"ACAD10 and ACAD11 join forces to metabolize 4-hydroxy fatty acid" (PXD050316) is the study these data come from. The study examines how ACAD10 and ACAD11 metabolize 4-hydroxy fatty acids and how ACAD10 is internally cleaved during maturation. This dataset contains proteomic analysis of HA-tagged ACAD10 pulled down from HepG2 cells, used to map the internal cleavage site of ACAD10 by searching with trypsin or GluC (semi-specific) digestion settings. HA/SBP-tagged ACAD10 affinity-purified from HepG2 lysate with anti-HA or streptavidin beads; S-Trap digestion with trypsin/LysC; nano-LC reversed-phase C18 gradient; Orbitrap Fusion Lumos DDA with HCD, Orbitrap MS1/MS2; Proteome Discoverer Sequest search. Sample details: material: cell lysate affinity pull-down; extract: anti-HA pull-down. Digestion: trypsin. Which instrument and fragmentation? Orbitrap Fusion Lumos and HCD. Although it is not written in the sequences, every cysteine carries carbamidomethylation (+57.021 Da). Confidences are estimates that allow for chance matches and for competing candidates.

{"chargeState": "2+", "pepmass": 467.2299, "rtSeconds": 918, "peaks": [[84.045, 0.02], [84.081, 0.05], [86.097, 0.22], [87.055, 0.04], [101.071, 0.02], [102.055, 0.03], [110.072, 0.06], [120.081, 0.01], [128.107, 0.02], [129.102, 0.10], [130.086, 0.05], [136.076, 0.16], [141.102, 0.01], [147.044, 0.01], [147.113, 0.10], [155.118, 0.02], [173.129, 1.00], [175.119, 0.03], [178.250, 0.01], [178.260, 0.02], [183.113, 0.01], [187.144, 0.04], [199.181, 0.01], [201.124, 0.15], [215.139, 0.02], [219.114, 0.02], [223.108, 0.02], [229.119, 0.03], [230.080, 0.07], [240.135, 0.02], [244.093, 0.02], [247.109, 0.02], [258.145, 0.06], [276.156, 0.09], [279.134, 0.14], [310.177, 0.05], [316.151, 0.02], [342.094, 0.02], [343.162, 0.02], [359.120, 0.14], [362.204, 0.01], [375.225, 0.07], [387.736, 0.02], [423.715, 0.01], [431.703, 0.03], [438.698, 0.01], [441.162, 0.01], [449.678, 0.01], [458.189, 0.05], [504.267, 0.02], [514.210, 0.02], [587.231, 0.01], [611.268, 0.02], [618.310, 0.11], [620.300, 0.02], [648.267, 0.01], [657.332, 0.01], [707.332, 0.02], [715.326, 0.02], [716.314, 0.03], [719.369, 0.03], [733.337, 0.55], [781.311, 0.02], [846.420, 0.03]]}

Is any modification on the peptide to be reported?
Negative.

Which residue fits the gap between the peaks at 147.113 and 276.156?
The interval measures 129.043 and matches glutamate (E), residue mass 129.043.

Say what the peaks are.
147.113 = y1, 276.156 = y2, 375.225 = y3, 504.267 = y4, 618.310 = y5, 733.337 = y6, 846.420 = y7, 423.715 = y7^2+, 201.124 = b2, 316.151 = b3, 129.102 = y1-18, 130.086 = y1-17, 258.145 = y2-18, 715.326 = y6-18, 716.314 = y6-17, 183.113 = b2-18, 173.129 = a2, 229.119 = int. LD, 230.080 = int. DN, 244.093 = int. NE, 343.162 = int. LDN, 359.120 = int. DNE, 458.189 = int. DNEV, 84.045 = imm(E-18), 84.081 = imm(K-17), 86.097 = imm(L/I), 87.055 = imm(N), 102.055 = imm(E)

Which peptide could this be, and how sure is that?
1) SLDNEVEK 99%

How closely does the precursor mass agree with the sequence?
The error is +0.2 ppm relative to the theoretical m/z of 467.2298.

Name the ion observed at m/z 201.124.
The signal at m/z 201.124 is annotated b2: the first 2 residues (SL), charge 1+.